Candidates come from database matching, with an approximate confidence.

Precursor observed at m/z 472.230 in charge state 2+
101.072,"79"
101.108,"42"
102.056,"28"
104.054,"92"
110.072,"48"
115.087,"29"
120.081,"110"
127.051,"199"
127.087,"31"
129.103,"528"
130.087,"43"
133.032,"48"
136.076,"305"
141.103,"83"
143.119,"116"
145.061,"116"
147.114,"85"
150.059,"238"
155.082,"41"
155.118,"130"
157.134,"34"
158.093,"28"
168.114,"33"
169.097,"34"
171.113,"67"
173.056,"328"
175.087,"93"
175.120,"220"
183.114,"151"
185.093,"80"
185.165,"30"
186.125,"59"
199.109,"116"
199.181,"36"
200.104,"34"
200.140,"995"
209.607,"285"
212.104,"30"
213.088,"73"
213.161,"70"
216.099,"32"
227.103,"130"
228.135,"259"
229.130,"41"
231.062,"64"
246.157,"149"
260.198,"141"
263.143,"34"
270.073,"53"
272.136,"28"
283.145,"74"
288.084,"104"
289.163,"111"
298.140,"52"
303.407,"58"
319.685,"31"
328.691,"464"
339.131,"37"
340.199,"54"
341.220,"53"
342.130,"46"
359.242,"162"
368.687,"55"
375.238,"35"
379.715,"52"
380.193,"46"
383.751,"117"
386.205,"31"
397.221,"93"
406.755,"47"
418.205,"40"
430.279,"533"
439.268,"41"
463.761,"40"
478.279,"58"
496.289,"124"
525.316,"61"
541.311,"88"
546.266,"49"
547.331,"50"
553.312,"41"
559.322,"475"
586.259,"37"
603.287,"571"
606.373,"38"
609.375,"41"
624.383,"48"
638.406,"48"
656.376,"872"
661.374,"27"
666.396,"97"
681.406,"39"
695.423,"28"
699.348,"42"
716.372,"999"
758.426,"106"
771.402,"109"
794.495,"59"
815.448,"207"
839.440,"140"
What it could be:
  GDDPEALAR - 99%
Chemical formula: C38H62N12O16 | Monoisotopic mass: 942.4407 Da | Matched intensity: 30% | Protein match: Probable 2-oxoadipate dehydrogenase complex component E1 homolog (Oadh, Q9VA02) | Position in protein: 399-407
Fragment annotation: imm(E) at 102.056; a_2 at 145.061; y_1-NH3 at 158.093; b_2 at 173.056; y_1 at 175.120; y_2-NH3 at 229.130; y_2 at 246.157; b_3-H2O at 270.073; b_3 at 288.084; PEA internal at 298.140; y_6-H2O(2+) at 319.685; y_6(2+) at 328.691; DPE internal at 342.130; y_3 at 359.242; y_7(2+) at 386.205; y_4 at 430.279; y_5-H2O at 541.311; y_5 at 559.322; y_6 at 656.376; y_7 at 771.402

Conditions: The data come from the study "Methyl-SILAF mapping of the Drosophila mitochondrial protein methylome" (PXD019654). Sample species: Drosophila melanogaster. Digestion: trypsin. The peptide ions were fragmented by HCD.